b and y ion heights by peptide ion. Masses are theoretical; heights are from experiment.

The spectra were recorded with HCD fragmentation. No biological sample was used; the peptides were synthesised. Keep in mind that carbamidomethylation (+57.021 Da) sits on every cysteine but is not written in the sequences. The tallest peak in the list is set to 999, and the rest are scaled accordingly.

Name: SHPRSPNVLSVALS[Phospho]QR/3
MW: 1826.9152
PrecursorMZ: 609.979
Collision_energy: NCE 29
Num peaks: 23
175.119 40 y1
225.098 999 b2
303.178 110 y2
377.186 20 y6^2
388.694 140 b7^2
420.702 10 y7^2
438.228 719 b8^2
470.176 40 y3
477.244 20 y8^2
478.252 10 b4
494.770 410 b9^2
538.286 310 b10^2
583.260 40 y4
587.820 80 b11^2
623.339 110 b12^2
654.297 160 y5
776.380 150 b7
802.419 420 y14^2
840.398 280 y7
875.448 240 b8
953.482 60 y8
988.532 80 b9
1075.564 30 b10

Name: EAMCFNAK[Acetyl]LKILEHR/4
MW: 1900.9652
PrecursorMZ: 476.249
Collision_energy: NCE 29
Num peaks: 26
156.593 30 y2^2
175.119 210 y1
201.087 120 b2
277.656 50 y4^2
312.178 480 y2
332.127 30 b3
334.198 30 y5^2
360.229 30 y8^3
383.908 120 y9^3
398.245 150 y6^2
421.923 60 y10^3
441.220 310 y3
454.787 220 y7^2
470.945 230 y11^3
492.158 30 b4
524.289 509 y12^3
539.840 430 y8^2
554.305 509 y4
567.969 60 y13^3
575.359 799 y9^2
632.380 999 y10^2
667.389 380 y5
705.914 519 y11^2
785.930 270 y12^2
795.484 210 y6
908.568 120 y7

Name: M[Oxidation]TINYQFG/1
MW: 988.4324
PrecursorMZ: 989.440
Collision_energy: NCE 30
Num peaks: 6
223.108 90 y2
249.090 999 b2
351.166 170 y3
362.174 979 b3
476.217 749 b4
639.281 859 b5

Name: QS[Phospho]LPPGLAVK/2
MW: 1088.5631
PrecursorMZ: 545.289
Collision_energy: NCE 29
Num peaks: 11
147.113 160 y1
246.181 60 y2
296.064 60 b2
317.218 80 y3
341.218 949 y7^2
430.302 20 y4
584.377 490 y6
681.429 999 y7
794.513 80 y8
943.465 10 b9
961.512 20 y9

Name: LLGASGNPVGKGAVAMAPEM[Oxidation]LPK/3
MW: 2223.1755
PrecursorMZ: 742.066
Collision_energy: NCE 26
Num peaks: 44
147.113 10 y1
227.175 290 b2
244.166 100 y2
284.197 140 b3
355.234 60 b4
357.250 10 y3
365.694 130 y6^2
401.212 70 y7^2
442.266 30 b5
466.733 10 y8^2
502.251 20 y9^2
504.285 30 y4
526.298 60 b12^2
561.817 100 b13^2
611.351 70 b14^2
613.330 80 b7
646.870 140 b15^2
708.373 70 y14^2
710.383 20 b8
712.390 100 b16^2
730.380 759 y6
747.909 50 b17^2
801.417 340 y7
806.433 230 y16^2
809.452 60 b9
863.455 50 y17^2
866.473 20 b10
891.966 120 y18^2
932.458 290 y8
934.474 60 b20^2
935.482 300 y19^2
971.000 80 y20^2
991.016 40 b21^2
994.568 10 b11
999.511 999 y21^2
1003.495 310 y9
1056.053 60 y22^2
1102.563 90 y10
1122.627 100 b13
1221.695 40 b14
1230.622 50 y12
1292.732 50 b15
1415.739 20 y14
1494.810 20 b17

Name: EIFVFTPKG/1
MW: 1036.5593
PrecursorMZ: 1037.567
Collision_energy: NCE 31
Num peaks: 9
204.134 140 y2
243.134 460 b2
301.187 999 y3
390.202 919 b3
402.235 320 y4
489.271 430 b4
549.303 290 y5
636.339 250 b5
737.387 130 b6

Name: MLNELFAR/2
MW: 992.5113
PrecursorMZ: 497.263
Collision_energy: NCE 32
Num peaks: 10
175.119 90 y1
245.132 180 b2
246.156 50 y2
359.175 50 b3
393.224 200 y3
488.217 20 b4
506.309 250 y4
635.351 200 y5
749.394 999 y6
862.478 220 y7

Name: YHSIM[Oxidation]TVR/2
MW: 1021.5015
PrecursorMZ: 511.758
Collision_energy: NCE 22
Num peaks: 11
175.119 40 y1
274.187 30 y2
301.130 879 b2
375.235 20 y3
388.162 70 b3
430.226 440 y7^2
522.270 40 y4
635.354 100 y5
648.281 10 b5
722.387 999 y6
848.397 20 b7

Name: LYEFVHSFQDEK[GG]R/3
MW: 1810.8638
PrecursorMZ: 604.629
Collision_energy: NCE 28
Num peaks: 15
175.119 30 y1
277.155 170 b2
406.197 30 b3
417.257 30 y2
546.299 50 y3
580.776 200 y8^2
630.310 60 y9^2
661.326 40 y4
703.844 230 y10^2
768.365 999 y11^2
789.385 60 y5
849.897 599 y12^2
936.453 50 y6
1023.485 140 y7
1160.544 60 y8

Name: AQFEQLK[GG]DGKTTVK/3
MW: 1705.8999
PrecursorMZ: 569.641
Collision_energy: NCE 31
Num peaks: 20
147.113 120 y1
200.103 390 b2
246.181 40 y2
317.200 30 y6^2
347.171 30 b3
347.229 30 y3
374.714 20 y7^2
448.277 50 y4
476.214 20 b4
495.783 70 y8^2
552.325 100 y9^2
616.354 110 y10^2
633.393 70 y6
680.875 170 y11^2
748.420 140 y7
754.409 999 y12^2
818.439 10 y13^2
990.558 90 y8
1103.642 50 y9
1231.700 10 y10

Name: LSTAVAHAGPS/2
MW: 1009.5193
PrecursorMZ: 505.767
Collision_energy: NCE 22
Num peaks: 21
201.123 799 b2
203.103 300 y2
260.124 100 y3
302.171 100 b3
319.666 50 y7^2
331.161 100 y4
373.208 200 b4
405.709 799 y9^2
449.225 150 y10^2
453.246 50 b10^2
468.220 200 y5
472.277 150 b5
539.257 749 y6
543.314 25 b6
638.326 874 y7
680.373 50 b7
709.363 624 y8
751.410 50 b8
808.431 175 b9
810.410 999 y9
897.442 400 y10

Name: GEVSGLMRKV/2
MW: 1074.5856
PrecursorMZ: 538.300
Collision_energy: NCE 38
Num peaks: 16
118.086 10 y1
187.071 440 b2
246.181 40 y2
286.140 60 b3
323.707 10 y5^2
352.218 40 y6^2
373.172 10 b4
395.734 140 y7^2
402.282 40 y3
430.193 10 b5
445.268 40 y8^2
533.323 160 y4
646.407 90 y5
703.428 410 y6
790.460 999 y7
889.529 250 y8

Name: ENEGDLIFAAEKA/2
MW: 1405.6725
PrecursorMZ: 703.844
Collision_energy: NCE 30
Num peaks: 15
218.150 380 y2
244.093 330 b2
347.193 190 y3
373.135 80 b3
418.230 430 y4
489.267 480 y5
545.184 40 b5
636.335 999 y6
658.268 70 b6
749.419 480 y7
771.352 30 b7
862.503 310 y8
977.530 160 y9
1034.552 450 y10
1163.594 230 y11

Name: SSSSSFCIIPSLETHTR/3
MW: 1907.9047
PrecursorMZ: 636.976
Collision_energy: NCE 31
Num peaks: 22
175.071 130 b2
175.119 20 y1
207.116 20 y3^2
262.103 20 b3
276.167 20 y2
378.704 10 y6^2
413.226 30 y3
422.220 20 y7^2
470.746 340 y8^2
514.273 80 y4
527.288 60 y9^2
643.316 80 y5
663.845 30 y11^2
737.380 10 y12^2
743.266 30 b7
756.400 50 y6
843.432 90 y7
856.351 30 b8
940.485 999 y8
1053.569 110 y9
1166.653 30 y10
1326.683 10 y11